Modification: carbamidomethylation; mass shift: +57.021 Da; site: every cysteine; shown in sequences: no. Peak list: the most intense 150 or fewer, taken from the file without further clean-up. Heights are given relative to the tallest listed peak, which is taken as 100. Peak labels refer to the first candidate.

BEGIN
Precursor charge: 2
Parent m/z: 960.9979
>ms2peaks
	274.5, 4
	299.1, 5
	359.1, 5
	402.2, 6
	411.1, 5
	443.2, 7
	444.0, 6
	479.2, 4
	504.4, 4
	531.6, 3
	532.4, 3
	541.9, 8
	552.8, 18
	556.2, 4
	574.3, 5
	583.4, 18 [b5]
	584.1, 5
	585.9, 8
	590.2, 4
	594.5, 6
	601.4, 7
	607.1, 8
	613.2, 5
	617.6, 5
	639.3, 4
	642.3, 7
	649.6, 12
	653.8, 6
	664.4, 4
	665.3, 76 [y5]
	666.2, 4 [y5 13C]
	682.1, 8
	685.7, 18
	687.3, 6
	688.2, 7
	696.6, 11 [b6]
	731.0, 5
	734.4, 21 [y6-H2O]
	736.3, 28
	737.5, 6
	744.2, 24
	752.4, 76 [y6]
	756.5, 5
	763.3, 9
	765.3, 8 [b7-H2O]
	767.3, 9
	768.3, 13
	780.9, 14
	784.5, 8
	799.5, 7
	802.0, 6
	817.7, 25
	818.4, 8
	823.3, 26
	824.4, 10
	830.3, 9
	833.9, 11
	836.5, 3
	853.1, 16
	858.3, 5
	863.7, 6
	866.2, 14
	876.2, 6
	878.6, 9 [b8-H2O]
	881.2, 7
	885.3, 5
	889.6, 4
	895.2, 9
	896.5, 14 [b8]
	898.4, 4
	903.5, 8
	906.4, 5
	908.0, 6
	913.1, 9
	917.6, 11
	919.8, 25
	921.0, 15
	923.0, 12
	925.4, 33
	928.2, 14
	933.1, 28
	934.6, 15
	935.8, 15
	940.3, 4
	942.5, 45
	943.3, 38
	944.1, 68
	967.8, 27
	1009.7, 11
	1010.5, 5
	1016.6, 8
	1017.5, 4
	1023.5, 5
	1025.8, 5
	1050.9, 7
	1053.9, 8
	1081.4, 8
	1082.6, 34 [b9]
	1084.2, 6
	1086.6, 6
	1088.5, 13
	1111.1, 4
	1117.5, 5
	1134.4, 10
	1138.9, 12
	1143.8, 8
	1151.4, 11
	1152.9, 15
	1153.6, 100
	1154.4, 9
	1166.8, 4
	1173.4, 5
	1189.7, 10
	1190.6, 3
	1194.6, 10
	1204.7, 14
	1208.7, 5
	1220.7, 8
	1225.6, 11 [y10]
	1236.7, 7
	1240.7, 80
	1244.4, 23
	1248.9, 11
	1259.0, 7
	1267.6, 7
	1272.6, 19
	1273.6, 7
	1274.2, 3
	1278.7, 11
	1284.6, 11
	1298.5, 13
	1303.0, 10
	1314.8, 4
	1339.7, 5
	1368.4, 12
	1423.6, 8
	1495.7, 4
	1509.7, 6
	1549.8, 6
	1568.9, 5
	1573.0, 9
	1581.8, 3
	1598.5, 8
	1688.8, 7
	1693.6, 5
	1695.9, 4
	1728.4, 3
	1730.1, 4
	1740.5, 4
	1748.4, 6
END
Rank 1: [Acetyl]-AEVQLLSLWSSPYVMR
How sure: 90%
PTMs: acetylation on the N-terminus; Chemical formula: C88H137N21O25S; Explained intensity: 16%; Cleavages seen: 6 of 15; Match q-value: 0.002

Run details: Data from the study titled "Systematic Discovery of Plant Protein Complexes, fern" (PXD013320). The sample was taken from Ceratopteris richardii. The sample: run type: fraction series; material: frond extract; extract: native extract, size exclusion chromatography. Enzymatic digestion was performed using trypsin. Instrument: Orbitrap Fusion. Fragment m/z values are accurate only to about 0.5.